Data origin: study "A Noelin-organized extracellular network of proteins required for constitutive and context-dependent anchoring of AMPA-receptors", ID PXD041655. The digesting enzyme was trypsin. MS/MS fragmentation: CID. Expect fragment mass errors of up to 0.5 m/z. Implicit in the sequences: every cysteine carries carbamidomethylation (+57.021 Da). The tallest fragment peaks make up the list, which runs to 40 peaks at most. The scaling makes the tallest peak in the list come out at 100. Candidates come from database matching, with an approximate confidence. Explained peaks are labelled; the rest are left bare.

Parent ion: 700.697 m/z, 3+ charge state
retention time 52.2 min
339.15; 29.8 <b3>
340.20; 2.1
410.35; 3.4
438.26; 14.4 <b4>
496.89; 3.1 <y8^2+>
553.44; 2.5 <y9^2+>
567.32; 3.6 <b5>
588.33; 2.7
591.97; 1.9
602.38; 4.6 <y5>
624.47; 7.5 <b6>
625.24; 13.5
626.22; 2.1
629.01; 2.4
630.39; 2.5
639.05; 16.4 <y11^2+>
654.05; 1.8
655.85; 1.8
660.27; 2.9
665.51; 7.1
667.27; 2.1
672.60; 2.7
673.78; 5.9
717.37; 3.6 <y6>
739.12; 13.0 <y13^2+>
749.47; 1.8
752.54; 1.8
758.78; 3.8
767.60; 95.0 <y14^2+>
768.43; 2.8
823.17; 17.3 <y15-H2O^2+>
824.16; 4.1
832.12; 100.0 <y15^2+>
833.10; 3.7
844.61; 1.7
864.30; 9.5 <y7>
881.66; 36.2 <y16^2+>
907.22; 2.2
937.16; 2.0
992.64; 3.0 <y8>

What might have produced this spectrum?
[-17.0265]-QVQVEGLSGNIKFDQNGKR
Confidence in the match: 0.99